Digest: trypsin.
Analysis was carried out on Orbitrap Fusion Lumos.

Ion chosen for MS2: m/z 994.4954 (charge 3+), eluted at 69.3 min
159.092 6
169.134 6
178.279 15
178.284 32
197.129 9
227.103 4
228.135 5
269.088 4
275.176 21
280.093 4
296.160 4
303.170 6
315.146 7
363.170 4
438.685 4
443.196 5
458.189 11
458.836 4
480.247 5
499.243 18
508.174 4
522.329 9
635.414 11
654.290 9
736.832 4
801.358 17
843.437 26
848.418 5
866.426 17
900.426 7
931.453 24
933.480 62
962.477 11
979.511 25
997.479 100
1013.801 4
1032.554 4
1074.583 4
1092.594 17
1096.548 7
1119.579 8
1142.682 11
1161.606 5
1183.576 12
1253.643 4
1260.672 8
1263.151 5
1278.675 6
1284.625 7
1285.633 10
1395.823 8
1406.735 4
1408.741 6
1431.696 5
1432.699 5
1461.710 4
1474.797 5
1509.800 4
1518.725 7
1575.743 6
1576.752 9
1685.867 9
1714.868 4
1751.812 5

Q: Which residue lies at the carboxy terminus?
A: Residue: arginine (R).

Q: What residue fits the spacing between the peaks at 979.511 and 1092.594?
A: Observed difference: 113.083. Matching residue: leucine or isoleucine (L/I). Residue mass: 113.084.

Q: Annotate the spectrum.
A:
y6 654.290
y7 +F 801.358
y8 +V 900.426
y9 +P 997.479
y9(2+) 499.243
y10 +V 1096.548
y11 +S 1183.576
y12 +T 1284.625
y13 +F 1431.696
y14 +S 1518.725
y15 +G 1575.743
b2 +LN 228.135
b4 +DD 458.189
b8 866.426
b9 +L 979.511
b10 +I 1092.594
b11 +W 1278.675
b12 +Q 1406.735
y9-CH4SO 933.480
y10-CH4SO 1032.554
y11-CH4SO 1119.579
y23-H2O(2+) 1253.643
b8-H2O 848.418
b9-NH3 962.477
b10-H2O 1074.583
b11-H2O 1260.672
int VP-CO 169.134
int VP 197.129
int PPT 296.160
int WQ 315.146
int PPTLL 522.329
int PPTLLI 635.414
immonium W 159.092
y12 isotope 1285.633
y13 isotope 1432.699
y15 isotope 1576.752

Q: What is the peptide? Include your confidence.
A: LNDDPPTLLIWQGSFTSVPVFASM[Oxidation]SSR [firm, 99%]

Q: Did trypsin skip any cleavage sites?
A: No site was missed.

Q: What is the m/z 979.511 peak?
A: That peak, m/z 979.511, is b9: the first 9 residues (LNDDPPTLL), charge 1+.